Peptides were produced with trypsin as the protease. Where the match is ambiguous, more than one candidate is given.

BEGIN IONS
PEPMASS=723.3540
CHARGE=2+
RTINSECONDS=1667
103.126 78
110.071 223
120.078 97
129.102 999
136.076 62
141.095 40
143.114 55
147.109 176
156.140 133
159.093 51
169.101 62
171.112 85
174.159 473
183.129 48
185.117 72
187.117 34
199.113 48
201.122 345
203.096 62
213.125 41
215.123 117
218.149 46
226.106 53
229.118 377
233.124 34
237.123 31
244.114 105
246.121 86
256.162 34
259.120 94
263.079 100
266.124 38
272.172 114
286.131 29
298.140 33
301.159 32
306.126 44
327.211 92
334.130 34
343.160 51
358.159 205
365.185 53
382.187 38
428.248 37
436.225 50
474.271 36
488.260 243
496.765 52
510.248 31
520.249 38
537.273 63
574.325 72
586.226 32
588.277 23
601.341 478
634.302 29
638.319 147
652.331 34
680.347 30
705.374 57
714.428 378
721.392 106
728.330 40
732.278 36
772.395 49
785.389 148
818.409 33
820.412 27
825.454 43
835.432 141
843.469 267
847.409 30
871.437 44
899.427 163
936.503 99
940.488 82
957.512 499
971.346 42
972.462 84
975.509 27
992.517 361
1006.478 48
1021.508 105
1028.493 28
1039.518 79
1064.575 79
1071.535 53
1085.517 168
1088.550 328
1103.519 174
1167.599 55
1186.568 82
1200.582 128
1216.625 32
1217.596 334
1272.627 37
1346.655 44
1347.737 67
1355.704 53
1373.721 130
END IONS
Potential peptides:
- VEEMNEIINQAR (very strong, 99%)
Modifications: none
Molecular formula: C59H100N18O22S
Calculated monoisotopic mass: 1444.6980 Da
Precursor mass error: -3.2 ppm
Bonds covered: 7 of 11
Observed mass: 1444.693 Da
Marked peaks: 201.122 -> a(2), 229.118 -> b(2), 358.159 -> b(3), 488.260 -> y(4), 601.341 -> y(5), 714.428 -> y(6), 825.454 -> y(7)-18, 843.469 -> y(7), 940.488 -> y(8)-17, 957.512 -> y(8), 1071.535 -> y(9)-17, 1088.550 -> y(9), 1217.596 -> y(10)